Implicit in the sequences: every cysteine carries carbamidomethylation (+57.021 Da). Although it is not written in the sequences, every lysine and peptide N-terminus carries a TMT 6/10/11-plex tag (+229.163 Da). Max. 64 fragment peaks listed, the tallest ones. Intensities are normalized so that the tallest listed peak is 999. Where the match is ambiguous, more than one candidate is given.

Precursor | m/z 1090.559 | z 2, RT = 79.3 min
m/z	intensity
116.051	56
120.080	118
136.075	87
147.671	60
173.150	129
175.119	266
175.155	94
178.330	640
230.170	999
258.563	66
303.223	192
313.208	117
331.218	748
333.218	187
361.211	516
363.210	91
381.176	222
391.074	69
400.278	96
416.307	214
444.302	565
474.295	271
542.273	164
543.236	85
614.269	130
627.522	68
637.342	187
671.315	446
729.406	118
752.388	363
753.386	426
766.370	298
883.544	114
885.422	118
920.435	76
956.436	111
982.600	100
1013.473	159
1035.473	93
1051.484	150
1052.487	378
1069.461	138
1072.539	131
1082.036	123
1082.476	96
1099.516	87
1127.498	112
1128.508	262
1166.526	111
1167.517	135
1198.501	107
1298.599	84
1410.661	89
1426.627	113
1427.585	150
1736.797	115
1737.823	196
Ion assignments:
mz,ion
175.119,y1
766.370,y6
1069.461,y9
1198.501,y10
1410.661,y12
1736.797,y16
331.218,b1
444.302,b2
883.544,b7
982.600,b8
303.223,a1
416.307,a2
1082.036,prec-NH3++
136.075,Y immonium
230.170,cleaved tag
Hits:
#1 TIPGTALVEMGDEYAVER (0.99)
Explained intensity: 36%
Backbone bonds with an ion: 8 of 17
Protein: Heterogeneous nuclear ribonucleoprotein L-like (HNRNPLL, Q8WVV9)
Organism: Homo sapiens
Another precursor seems to contribute: MLYDMENPPADEYFGR (2+), giving b2 474.295, y4 542.273, y5 671.315, b4 752.388, y9 1051.484

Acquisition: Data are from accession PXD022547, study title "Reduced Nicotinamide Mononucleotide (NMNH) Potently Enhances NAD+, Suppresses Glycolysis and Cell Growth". Sample from Homo sapiens. Experimental condition: material: cultured cells. The enzyme used for digestion was trypsin. Instrument: Orbitrap Fusion Lumos; fragmentation: HCD.